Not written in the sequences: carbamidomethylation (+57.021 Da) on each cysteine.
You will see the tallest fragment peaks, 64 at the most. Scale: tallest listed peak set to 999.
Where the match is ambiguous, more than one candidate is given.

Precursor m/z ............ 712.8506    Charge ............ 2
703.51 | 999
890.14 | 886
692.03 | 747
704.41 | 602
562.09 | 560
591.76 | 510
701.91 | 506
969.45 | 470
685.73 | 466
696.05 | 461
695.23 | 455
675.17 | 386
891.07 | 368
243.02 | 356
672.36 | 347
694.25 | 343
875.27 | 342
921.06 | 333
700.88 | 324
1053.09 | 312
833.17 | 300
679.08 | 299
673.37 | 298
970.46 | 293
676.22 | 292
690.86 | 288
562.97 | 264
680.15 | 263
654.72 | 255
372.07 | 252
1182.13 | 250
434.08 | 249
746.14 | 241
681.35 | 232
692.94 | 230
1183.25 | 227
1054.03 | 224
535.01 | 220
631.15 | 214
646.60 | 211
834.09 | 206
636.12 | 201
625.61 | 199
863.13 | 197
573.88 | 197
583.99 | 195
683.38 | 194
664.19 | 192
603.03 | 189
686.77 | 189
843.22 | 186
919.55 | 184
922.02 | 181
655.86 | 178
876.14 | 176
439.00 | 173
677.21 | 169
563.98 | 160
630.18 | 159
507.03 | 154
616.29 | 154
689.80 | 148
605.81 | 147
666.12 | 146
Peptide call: LEEYGSAIQDATK
Match confidence: 99%
Calculated mass: 1423.6831 Da
Precursor error: +2.5 ppm
Backbone bonds with an ion: 8 of 12
Neutral mass: 1423.687 Da
Order taken from the database: L1-E2, D10-K13
Matched peaks: b2 (243.02), b3 (372.07), y4 (434.08), a4 (507.03), b4 (535.01), y5 (562.09), y5 M+1 (562.97), y11++ (591.76), y6 (675.17), b6 (679.08), precursor-H2O++ (703.51), y7 (746.14), y8 (833.17), y8 M+1 (834.09), b8 (863.13), y9 (890.14), y9 M+1 (891.07), y10 (1053.09), y10 M+1 (1054.03), y11 (1182.13), y11 M+1 (1183.25)

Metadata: Digested with trypsin. Note that fragmentation was by CID. Fragment masses are of low resolution, good to about 0.5 m/z.